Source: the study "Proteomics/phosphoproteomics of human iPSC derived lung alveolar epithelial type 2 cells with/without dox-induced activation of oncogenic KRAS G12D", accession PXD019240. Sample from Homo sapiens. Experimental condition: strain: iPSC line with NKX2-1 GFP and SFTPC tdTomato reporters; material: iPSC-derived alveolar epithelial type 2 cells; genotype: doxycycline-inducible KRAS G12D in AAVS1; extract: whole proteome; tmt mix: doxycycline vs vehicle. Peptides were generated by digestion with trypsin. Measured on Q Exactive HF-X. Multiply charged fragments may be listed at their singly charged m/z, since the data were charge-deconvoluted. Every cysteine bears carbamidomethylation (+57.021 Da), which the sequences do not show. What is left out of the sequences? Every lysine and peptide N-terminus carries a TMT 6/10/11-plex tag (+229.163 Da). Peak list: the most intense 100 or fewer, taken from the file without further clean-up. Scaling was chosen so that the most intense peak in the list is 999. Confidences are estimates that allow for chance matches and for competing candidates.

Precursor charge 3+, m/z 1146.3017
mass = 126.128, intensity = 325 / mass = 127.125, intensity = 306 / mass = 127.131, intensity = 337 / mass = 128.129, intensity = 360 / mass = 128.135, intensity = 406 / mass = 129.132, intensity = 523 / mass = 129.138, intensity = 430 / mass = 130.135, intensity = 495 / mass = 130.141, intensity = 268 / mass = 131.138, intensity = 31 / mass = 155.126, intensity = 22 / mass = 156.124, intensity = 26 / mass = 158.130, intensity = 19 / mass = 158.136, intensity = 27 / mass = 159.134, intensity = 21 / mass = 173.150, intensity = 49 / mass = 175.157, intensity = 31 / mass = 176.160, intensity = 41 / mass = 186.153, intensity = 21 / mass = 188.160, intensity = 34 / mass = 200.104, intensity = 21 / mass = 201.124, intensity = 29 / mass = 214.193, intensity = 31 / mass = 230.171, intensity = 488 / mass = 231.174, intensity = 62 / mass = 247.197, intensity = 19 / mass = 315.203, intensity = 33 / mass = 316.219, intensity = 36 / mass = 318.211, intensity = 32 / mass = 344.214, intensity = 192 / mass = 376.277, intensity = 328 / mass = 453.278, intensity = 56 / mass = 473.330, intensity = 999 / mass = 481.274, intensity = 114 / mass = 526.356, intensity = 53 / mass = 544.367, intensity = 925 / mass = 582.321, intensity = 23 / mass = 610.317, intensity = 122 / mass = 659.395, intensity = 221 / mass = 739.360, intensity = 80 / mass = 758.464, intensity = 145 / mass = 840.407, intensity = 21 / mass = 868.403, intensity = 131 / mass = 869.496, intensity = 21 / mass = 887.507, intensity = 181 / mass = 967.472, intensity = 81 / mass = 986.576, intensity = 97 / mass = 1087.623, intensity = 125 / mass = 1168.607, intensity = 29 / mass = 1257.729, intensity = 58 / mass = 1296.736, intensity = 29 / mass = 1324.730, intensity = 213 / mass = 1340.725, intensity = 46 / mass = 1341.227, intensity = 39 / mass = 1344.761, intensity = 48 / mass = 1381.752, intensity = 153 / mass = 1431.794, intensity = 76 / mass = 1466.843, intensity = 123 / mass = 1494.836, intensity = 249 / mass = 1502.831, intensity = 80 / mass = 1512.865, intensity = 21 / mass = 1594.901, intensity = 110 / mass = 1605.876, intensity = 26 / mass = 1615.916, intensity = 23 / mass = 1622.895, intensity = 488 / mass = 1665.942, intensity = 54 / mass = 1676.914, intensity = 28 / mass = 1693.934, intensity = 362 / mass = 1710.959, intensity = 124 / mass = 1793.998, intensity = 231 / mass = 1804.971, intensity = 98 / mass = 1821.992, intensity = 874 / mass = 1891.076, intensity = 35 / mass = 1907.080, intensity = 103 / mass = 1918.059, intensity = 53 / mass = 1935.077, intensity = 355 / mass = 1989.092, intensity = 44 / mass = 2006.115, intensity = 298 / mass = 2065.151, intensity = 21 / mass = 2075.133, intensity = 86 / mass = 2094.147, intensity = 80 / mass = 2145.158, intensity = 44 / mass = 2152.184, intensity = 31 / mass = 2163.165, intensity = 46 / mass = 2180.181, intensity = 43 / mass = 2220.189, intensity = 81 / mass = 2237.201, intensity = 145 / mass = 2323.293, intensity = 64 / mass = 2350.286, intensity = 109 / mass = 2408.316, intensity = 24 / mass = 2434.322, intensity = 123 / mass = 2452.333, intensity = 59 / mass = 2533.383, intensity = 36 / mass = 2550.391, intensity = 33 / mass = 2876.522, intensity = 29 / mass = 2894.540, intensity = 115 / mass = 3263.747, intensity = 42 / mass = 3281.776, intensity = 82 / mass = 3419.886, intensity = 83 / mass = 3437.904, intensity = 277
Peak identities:
| m/z | ion |
|---|---|
| 376.277 | y1 +K |
| 473.330 | y2 +P |
| 544.367 | y3 +A |
| 659.395 | y4 +D |
| 758.464 | y5 +V |
| 887.507 | y6 +E |
| 986.576 | y7 +V |
| 1087.623 | y8 +T |
| 1257.729 | y10 +GL |
| 1344.761 | y11 +S |
| 1431.794 | y12 +S |
| 1502.831 | y13 +A |
| 1615.916 | y14 +I |
| 344.214 | b1 +N |
| 481.274 | b2 +H |
| 610.317 | b3 +E |
| 739.360 | b4 +E |
| 868.403 | b5 +E |
| 967.472 | b6 +V |
| 1324.730 | b7 +K |
| 1381.752 | b8 +G |
| 1494.836 | b9 +L |
| 1622.895 | b10 +Q |
| 1693.934 | b11 +A |
| 1821.992 | b12 +Q |
| 1935.077 | b13 +I |
| 2006.115 | b14 +A |
| 2180.181 | b16 +SS |
| 2237.201 | b17 +G |
| 2350.286 | b18 +L |
| 2550.391 | b20 +TV |
| 526.356 | y3-H2O |
| 869.496 | y6-H2O |
| 1605.876 | b10-NH3 |
| 1676.914 | b11-NH3 |
| 1804.971 | b12-NH3 |
| 1918.059 | b13-NH3 |
| 1989.092 | b14-NH3 |
| 2075.133 | b15-H2O |
| 2163.165 | b16-NH3 |
| 2220.189 | b17-NH3 |
| 2434.322 | b19-NH3 |
| 2533.383 | b20-NH3 |
| 2876.522 | b23-NH3 |
| 316.219 | a1 |
| 453.278 | a2 |
| 582.321 | a3 |
| 840.407 | a5 |
| 1296.736 | a7 |
| 1466.843 | a9 |
| 1594.901 | a10 |
| 1665.942 | a11 |
| 1793.998 | a12 |
| 1907.080 | a13 |
| 2152.184 | a16 |
| 200.104 | int QA |
| 201.124 | int TV |
| 230.171 | intact tag |
| 126.128 | reporter ion |
| 127.125 | reporter ion |
| 127.131 | reporter ion |
| 128.129 | reporter ion |
| 128.135 | reporter ion |
| 129.132 | reporter ion |
| 129.138 | reporter ion |
| 130.135 | reporter ion |
| 130.141 | reporter ion |
| 131.138 | reporter ion |
| 231.174 | intact tag 13C |
Likeliest peptide: NHEEEVKGLQAQIASSGLTVEVDAPK (99%)
Mods: only the fixed ones
Molecular formula: C141[13C]12H253N36[15N]3O49
Explained intensity: 89%
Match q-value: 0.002
Protein: Keratin, type I cytoskeletal 18 (KRT18, P05783)
Protein's organism: Homo sapiens
Neutral mass: 3435.883 Da